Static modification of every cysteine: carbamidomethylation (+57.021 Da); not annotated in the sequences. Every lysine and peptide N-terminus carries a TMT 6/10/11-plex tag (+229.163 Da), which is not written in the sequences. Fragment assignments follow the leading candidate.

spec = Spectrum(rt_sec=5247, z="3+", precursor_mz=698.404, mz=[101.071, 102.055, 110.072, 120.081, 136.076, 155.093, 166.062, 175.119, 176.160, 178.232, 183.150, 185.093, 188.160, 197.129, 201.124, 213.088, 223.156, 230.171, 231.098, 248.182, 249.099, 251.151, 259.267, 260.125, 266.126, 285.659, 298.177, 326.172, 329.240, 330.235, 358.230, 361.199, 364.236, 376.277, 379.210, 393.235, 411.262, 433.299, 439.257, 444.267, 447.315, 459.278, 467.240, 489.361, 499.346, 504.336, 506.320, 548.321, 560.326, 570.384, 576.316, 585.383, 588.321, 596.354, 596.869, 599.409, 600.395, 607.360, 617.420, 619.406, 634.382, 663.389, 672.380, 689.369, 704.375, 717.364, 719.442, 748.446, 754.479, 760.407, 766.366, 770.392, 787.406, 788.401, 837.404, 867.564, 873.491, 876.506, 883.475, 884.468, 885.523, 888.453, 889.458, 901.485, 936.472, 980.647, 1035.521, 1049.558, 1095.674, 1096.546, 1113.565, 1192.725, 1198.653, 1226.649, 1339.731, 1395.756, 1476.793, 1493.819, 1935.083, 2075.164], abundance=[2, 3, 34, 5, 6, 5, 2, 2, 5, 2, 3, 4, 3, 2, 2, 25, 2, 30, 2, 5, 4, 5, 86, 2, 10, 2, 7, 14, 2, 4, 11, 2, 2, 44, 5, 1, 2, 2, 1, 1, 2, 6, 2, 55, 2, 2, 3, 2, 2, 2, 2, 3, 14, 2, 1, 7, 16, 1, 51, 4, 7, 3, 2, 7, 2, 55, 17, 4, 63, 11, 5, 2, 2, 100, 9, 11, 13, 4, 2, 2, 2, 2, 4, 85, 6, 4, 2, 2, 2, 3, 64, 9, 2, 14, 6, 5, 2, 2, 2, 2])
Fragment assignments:
  376.277 y1
  489.361 y2
  617.420 y3
  754.479 y4
  867.564 y5
  980.647 y6
  1095.674 y7
  1192.725 y8
  596.869 y8²⁺
  358.230 b1
  459.278 b2
  588.321 b3
  717.364 b4
  788.401 b5
  901.485 b6
  1113.565 b8
  1226.649 b9
  1339.731 b10
  1476.793 b11
  599.409 y3-H2O
  600.395 y3-NH3
  770.392 b5-H2O
  883.475 b6-H2O
  1096.546 b8-NH3
  330.235 a1
  560.326 a3
  689.369 a4
  760.407 a5
  873.491 a6
  1198.653 a9
  185.093 internal-PD-CO
  213.088 internal-PD
  223.156 internal-IH-CO
  231.098 internal-TE
  251.151 internal-IH
  266.126 internal-HQ
  326.172 internal-LPD
  364.236 internal-IIH
  379.210 internal-IHQ
  439.257 internal-LPDI
  576.316 internal-PDIIH
  704.375 internal-PDIIHQ
  101.071 imm(Q)
  102.055 imm(E)
  110.072 imm(H)
  230.171 intact tag
Top candidate: QTEEALPDIIHQLK
Reliability: 99%
Modifications: only the fixed ones; Monoisotopic mass: 2092.1934 Da; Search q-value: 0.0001; Protein: Probable polysaccharide deacetylase PdaB (pdaB, P50865); Residues: 217-230; Order not fixed by the main ion series: none
Probably co-isolated: VDVESEFAPIIGTEK (3+, m/z 698.06): b2 444.267, y4 663.389, b4 672.380, b6 888.453, b7 1035.521

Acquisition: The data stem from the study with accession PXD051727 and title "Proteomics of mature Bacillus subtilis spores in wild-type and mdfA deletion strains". The sample analysed here came from Bacillus subtilis PY79. Conditions of this sample: strain: PY79; material: mature spores; extract: high pH reversed-phase peptide fraction; fraction: 3. The peptides come from proteins digested with trypsin. Instrument | Orbitrap Fusion.